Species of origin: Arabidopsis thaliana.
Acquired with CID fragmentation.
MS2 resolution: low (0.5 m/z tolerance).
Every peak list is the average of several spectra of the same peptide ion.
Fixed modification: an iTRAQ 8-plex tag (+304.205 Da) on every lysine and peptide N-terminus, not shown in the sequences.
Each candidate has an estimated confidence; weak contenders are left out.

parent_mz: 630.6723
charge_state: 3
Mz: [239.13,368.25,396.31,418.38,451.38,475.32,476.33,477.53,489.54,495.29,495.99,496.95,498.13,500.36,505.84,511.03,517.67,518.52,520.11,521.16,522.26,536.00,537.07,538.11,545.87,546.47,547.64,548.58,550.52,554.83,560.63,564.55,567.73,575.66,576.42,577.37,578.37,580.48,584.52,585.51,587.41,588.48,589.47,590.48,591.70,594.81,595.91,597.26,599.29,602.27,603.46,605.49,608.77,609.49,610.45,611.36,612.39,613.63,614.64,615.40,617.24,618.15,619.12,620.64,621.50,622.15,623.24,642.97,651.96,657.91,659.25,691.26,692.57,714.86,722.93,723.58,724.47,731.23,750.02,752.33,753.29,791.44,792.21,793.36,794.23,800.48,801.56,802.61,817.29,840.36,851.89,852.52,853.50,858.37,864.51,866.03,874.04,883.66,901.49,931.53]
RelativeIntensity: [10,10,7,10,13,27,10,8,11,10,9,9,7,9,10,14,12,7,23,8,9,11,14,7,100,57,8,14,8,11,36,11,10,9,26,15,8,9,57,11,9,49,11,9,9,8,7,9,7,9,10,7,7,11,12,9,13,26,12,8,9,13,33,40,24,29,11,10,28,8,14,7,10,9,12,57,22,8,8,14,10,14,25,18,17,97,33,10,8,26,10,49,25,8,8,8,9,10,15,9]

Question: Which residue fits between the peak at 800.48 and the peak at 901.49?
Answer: Between the peaks lies a gap of 101.01, matching threonine (T), for which the residue mass is 101.05.

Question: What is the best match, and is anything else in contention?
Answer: GLLPDTHEFSATAAR, probability 99%

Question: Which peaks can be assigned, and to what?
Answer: 418.38 -> y4, 475.32 -> b2, 476.33 -> b2 iso1, 489.54 -> y5, 495.29 -> y9^2, 520.11 -> b7^2, 545.87 -> y10^2, 560.63 -> a3, 576.42 -> y6, 584.52 -> b8^2, 588.48 -> b3, 589.47 -> b3 iso1, 603.46 -> y11^2, 651.96 -> y12^2, 657.91 -> b9^2, 723.58 -> y7, 724.47 -> y7 iso1, 800.48 -> b5, 801.56 -> b5 iso1, 852.52 -> y8, 853.50 -> y8 iso1, 901.49 -> b6

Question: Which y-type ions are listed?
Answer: y4, y5, y6, y7, y8, y9, y10, y11 and y12.

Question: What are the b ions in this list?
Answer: b2, b3, b5, b6, b7, b8 and b9.

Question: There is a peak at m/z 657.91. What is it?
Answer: m/z 657.91 is identified as b9^2, representing the first 9 residues (GLLPDTHEF), charge 2+.